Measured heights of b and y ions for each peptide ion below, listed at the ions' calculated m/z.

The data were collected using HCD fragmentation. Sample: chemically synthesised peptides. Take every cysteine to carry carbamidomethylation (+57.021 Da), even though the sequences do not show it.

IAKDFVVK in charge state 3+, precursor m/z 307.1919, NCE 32
147.113 ... 999 = y1
185.128 ... 40 = b2
246.181 ... 729 = y2
345.250 ... 150 = y3
368.224 ... 80 = y6++
403.742 ... 40 = y7++
428.250 ... 90 = b4
492.318 ... 170 = y4
607.345 ... 599 = y5
735.440 ... 90 = y6

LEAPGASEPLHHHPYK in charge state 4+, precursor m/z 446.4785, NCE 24
147.113 ... 30 = y1
243.134 ... 330 = b2
272.648 ... 10 = y4++
314.171 ... 130 = b3
341.177 ... 20 = y5++
343.519 ... 140 = y8+++
407.229 ... 120 = y3
409.706 ... 80 = y6++
415.544 ... 60 = y10+++
439.223 ... 10 = y11+++
466.248 ... 30 = y7++
468.245 ... 140 = b5
490.581 ... 999 = y13+++
514.260 ... 220 = y14+++
514.775 ... 729 = y8++
539.282 ... 100 = b6
544.288 ... 40 = y4
579.296 ... 50 = y9++
622.812 ... 300 = y10++
626.314 ... 50 = b7
658.331 ... 60 = y11++
681.347 ... 60 = y5
686.841 ... 260 = y12++
735.368 ... 100 = y13++
818.406 ... 30 = y6
1028.542 ... 20 = y8

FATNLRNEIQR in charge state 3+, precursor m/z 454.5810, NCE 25
175.119 ... 10 = y1
219.113 ... 100 = b2
303.178 ... 10 = y2
408.228 ... 20 = y6++
416.262 ... 10 = y3
464.770 ... 30 = y7++
521.791 ... 100 = y8++
572.315 ... 999 = y9++
607.834 ... 559 = y10++
659.347 ... 10 = y5

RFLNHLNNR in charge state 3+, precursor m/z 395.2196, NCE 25
175.119 ... 100 = y1
258.648 ... 20 = y4++
289.162 ... 50 = y2
304.177 ... 50 = b2
327.178 ... 250 = y5++
334.685 ... 539 = b5++
384.199 ... 120 = y6++
391.227 ... 90 = b6++
403.205 ... 999 = y3
417.261 ... 100 = b3
448.248 ... 40 = b7++
505.270 ... 20 = b8++
514.275 ... 110 = y8++
516.289 ... 749 = y4
531.304 ... 799 = b4
653.348 ... 50 = y5
668.363 ... 240 = b5
767.391 ... 10 = y6

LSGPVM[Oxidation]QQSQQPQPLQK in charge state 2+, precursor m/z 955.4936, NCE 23
147.113 ... 20 = y1
258.145 ... 20 = b3
275.171 ... 90 = y2
388.255 ... 20 = y3
454.266 ... 80 = b5
485.308 ... 709 = y4
601.301 ... 80 = b6
613.367 ... 20 = y5
710.420 ... 739 = y6
728.864 ... 90 = y12++
729.360 ... 110 = b7
826.925 ... 300 = y14++
838.478 ... 110 = y7
855.436 ... 999 = y15++
857.419 ... 160 = b8
898.952 ... 160 = y16++
944.451 ... 30 = b9
1053.569 ... 230 = y9
1072.509 ... 150 = b10
1181.627 ... 110 = y10
1200.568 ... 460 = b11
1309.686 ... 100 = y11
1425.679 ... 290 = b13
1456.721 ... 110 = y12
1635.816 ... 30 = b15

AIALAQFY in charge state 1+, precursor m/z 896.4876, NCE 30
182.081 ... 220 = y1
185.128 ... 380 = b2
256.166 ... 999 = b3
329.150 ... 210 = y2
369.250 ... 360 = b4
440.287 ... 190 = b5
457.208 ... 60 = y3
568.345 ... 80 = b6
715.414 ... 50 = b7

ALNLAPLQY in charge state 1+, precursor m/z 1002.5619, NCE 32
185.128 ... 70 = b2
299.171 ... 709 = b3
310.140 ... 569 = y2
412.255 ... 250 = b4
423.224 ... 130 = y3
483.293 ... 160 = b5
520.277 ... 999 = y4
580.345 ... 40 = b6
591.314 ... 150 = y5
693.429 ... 20 = b7
821.488 ... 20 = b8

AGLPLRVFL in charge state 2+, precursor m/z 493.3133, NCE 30
129.066 ... 20 = b2
132.102 ... 60 = y1
242.150 ... 80 = b3
279.170 ... 40 = y2
372.742 ... 879 = y6++
429.284 ... 30 = y7++
534.340 ... 60 = y4
608.388 ... 30 = b6
647.424 ... 100 = y5
707.456 ... 50 = b7
744.477 ... 999 = y6
854.525 ... 50 = b8
857.561 ... 10 = y7
914.582 ... 30 = y8

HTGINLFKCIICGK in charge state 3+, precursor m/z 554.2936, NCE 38
147.113 ... 180 = y1
204.134 ... 360 = y2
239.114 ... 330 = b2
262.135 ... 20 = b5++
296.135 ... 50 = b3
364.165 ... 999 = y3
409.219 ... 220 = b4
439.733 ... 70 = y7++
477.249 ... 500 = y4
513.267 ... 50 = y8++
523.262 ... 589 = b5
536.274 ... 80 = b9++
569.809 ... 30 = y9++
590.333 ... 320 = y5
592.816 ... 20 = b10++
626.831 ... 30 = y10++
636.346 ... 320 = b6
711.883 ... 30 = y12++
750.364 ... 500 = y6
762.407 ... 40 = y13++
783.415 ... 140 = b7
878.459 ... 240 = y7
911.510 ... 40 = b8
1025.527 ... 120 = y8
1138.611 ... 30 = y9
1252.654 ... 20 = y10

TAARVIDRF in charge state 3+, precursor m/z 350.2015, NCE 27
166.086 ... 20 = y1
173.092 ... 40 = b2
322.187 ... 70 = y2
403.238 ... 20 = y6++
437.214 ... 50 = y3
438.756 ... 689 = y7++
474.275 ... 999 = y8++
550.298 ... 40 = y4
649.367 ... 40 = y5